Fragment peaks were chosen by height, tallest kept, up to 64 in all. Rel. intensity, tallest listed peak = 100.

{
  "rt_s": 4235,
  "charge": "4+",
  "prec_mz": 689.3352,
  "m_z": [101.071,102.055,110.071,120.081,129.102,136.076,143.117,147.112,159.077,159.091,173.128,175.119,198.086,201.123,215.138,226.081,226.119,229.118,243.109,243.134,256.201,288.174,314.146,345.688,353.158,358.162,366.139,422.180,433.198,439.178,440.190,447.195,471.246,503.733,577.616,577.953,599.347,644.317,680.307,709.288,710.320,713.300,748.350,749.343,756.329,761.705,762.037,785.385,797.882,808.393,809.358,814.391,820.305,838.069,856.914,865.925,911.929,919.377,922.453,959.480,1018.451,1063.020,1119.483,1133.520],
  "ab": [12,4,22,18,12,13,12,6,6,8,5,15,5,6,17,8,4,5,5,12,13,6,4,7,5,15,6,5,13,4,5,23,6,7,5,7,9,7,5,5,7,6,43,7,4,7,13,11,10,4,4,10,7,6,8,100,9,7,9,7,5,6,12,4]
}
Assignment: QNASASASGHIPTLNVANTDDDRFPR [90%]
PTMs: none; Calculated monoisotopic mass: 2753.3117 Da; Precursor mass error: -0.0 ppm; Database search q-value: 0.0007; Stretches of unproven order: Q1-N2, S6-A7, S8-H10, P12-L14, N15-D21, R23-P25
Peak identities: 101.071 -> a1 | 110.071 -> Imm-H | 120.081 -> Imm-F | 159.077 -> int AS | 175.119 -> y1 | 215.138 -> int TL | 226.081 -> b2-17 | 243.109 -> b2 | 288.174 -> y4^2 | 314.146 -> b3 | 345.688 -> y5^2 | 353.158 -> int ASGH | 447.195 -> b10-18^2 | 503.733 -> b11-18^2 | 577.616 -> y15^3 | 577.953 -> y15^3 13C | 644.317 -> y11-18^2 | 710.320 -> y12^2 | 756.329 -> b9-18 | 761.705 -> y21^3 | 762.037 -> y21^3 13C | 785.385 -> y22^3 | 808.393 -> y14-18^2 | 814.391 -> y23^3 | 838.069 -> y24^3 | 856.914 -> y15-18^2 | 865.925 -> y15^2 | 922.453 -> y16^2 | 1063.020 -> y19^2

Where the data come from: The biological material was derived from Marchantia polymorpha. Sample conditions: run type: fraction series; material: thallus with rhizoids; pooled conditions: Tak-1, Tak-2, Mpfer-1, Mpmri-1; extract: strong cation exchange fractionation; fraction: SCX fraction 8. Protein cleavage by trypsin. Setup: Q Exactive Plus, HCD.